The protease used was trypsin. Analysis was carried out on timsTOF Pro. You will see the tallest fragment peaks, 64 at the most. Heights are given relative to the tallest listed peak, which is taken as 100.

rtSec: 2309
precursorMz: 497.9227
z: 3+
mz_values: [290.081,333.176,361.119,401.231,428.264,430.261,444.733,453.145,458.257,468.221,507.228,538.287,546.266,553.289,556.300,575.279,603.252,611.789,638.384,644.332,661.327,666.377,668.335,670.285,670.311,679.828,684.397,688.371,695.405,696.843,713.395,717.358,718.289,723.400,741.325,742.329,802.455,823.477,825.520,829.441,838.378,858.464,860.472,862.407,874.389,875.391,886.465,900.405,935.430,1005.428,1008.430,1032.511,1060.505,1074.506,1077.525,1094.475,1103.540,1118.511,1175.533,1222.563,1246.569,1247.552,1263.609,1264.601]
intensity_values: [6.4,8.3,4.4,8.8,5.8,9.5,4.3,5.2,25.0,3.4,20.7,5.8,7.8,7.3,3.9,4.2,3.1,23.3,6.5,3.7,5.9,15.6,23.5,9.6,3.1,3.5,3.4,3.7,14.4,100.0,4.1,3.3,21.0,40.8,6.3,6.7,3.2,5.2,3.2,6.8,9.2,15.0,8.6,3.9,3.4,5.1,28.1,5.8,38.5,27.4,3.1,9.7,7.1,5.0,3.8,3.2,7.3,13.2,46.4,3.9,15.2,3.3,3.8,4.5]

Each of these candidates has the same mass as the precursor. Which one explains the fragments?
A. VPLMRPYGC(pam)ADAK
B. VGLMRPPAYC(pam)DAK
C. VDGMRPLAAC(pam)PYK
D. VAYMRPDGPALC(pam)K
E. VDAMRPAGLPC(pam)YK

Candidate B. A count of matched b and y ions gives 2 for A, 12 for B, 1 for C, 2 for D and 2 for E.

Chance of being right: 99%
Fragment annotation: y12(2+) 696.843, y8 935.430, internal GLMR 458.257, y11(2+) 668.335, y10(2+) 611.789, internal PPAYC(pam)D 718.289, y4 507.228, y5 670.285, y7 838.378, internal LMR 401.231, y3 333.176, y9(2+) 546.266, y6 741.325, internal YC(pam)D 453.145, y9-NH3 1074.506, internal C(pam)DA 361.119, y10 1222.563, y8(2+) 468.221